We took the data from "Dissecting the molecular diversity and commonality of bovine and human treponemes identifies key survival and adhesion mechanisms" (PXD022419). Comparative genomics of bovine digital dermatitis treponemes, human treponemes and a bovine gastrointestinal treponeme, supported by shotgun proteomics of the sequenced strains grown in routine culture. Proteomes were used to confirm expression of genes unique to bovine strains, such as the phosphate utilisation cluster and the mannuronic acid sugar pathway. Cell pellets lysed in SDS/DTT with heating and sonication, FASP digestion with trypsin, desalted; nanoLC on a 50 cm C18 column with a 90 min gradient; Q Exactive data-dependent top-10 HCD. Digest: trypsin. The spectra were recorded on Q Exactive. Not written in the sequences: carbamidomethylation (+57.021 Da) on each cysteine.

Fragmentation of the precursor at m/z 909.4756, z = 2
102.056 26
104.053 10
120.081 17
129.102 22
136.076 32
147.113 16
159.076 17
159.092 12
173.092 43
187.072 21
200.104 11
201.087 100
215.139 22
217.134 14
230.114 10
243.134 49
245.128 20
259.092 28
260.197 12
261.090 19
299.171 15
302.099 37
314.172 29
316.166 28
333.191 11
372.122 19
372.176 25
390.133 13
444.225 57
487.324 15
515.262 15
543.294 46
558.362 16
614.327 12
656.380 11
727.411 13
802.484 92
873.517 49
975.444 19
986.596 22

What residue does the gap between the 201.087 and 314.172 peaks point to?
Observed difference: 113.085. Matching residue: leucine or isoleucine (L/I). Residue mass: 113.084.

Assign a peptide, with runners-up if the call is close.
AELEEMEIAPFAQVIK, probability 99%

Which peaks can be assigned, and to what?
201.087: b2+
802.484: y7+
444.225: int PFAQ
873.517: y8+
243.134: int EL
543.294: int PFAQV
173.092: a2+
314.172: b3+
259.092: int EE
316.166: int APF
102.056: imm(E)
372.176: int ELE
986.596: y9+
129.102: y1-H2O+
215.139: int EL-CO
245.128: int PF
372.122: int EEM-H2O
261.090: int EM
120.081: imm(F)
147.113: y1+
558.362: y5+
299.171: int AQV
487.324: y4+
217.134: int PF-CO
390.133: int EEM
260.197: y2+
656.380: int PFAQVI
200.104: int AQ
104.053: imm(M)

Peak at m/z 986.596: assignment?
m/z 986.596 is due to y9+, that is, the last 9 residues (IAPFAQVIK), charge 1+.

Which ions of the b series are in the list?
b2 and b3.

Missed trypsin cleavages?
Missed cleavages: none.

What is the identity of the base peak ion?
m/z 201.087 is due to b2+, that is, the first 2 residues (AE), charge 1+.